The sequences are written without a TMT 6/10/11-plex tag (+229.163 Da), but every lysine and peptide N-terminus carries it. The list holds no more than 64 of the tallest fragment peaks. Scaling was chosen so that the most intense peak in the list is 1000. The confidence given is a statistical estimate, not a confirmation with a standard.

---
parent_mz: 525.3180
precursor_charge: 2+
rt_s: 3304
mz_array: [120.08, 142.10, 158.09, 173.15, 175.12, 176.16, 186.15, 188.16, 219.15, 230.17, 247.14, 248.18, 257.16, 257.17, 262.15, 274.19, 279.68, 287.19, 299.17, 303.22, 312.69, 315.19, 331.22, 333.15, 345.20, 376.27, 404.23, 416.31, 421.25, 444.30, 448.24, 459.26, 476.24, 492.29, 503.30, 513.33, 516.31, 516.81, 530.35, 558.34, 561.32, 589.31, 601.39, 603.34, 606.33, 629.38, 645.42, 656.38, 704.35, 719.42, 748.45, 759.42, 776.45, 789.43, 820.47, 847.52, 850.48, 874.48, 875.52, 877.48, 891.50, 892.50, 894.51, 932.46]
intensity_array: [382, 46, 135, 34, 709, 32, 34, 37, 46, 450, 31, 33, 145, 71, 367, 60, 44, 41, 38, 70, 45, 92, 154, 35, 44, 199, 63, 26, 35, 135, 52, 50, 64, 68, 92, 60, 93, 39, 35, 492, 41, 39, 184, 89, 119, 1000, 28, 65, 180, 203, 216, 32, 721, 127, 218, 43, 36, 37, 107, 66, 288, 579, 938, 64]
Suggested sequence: TLNAFVR [0.99]
Molecular formula: C45[13C]4H81N12[15N]O12; Monoisotopic mass: 1048.6232 Da; Mass error: -1.7 ppm; Explained intensity: 58%; Bond coverage: 6 of 6; Protein match: Glutamyl-tRNA(Gln) amidotransferase subunit A, mitochondrial (GatA, Q9VE09); Position in protein: 39-45; Measured neutral mass: 1048.621 Da; Stretches of unproven order: none
Assignments: 120.08 = imm. F; 158.09 = y1-17; 175.12 = y1; 219.15 = int FV-28; 230.17 = cleaved tag; 247.14 = int FV; 257.16 = y2-17; 274.19 = y2; 299.17 = int LNA; 303.22 = a1; 331.22 = b1; 333.15 = int NAF; 404.23 = y3-17; 416.31 = a2; 421.25 = y3; 444.30 = b2; 492.29 = y4; 516.31 = precursor-18^2; 516.81 = precursor-17^2; 530.35 = a3; 558.34 = b3; 589.31 = y5-17; 601.39 = a4; 606.33 = y5; 629.38 = b4; 719.42 = y6; 748.45 = a5; 759.42 = b5-17; 776.45 = b5; 847.52 = a6; 875.52 = b6

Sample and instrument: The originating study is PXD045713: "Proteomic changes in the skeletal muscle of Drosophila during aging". Species of origin: Drosophila melanogaster. Conditions of this sample: run type: fraction series; strain: w1118; material: thorax (skeletal muscle), male; mixed conditions: age 1 week and 8 weeks; fraction: 5. Enzyme: trypsin. Acquisition: HCD on Orbitrap Fusion.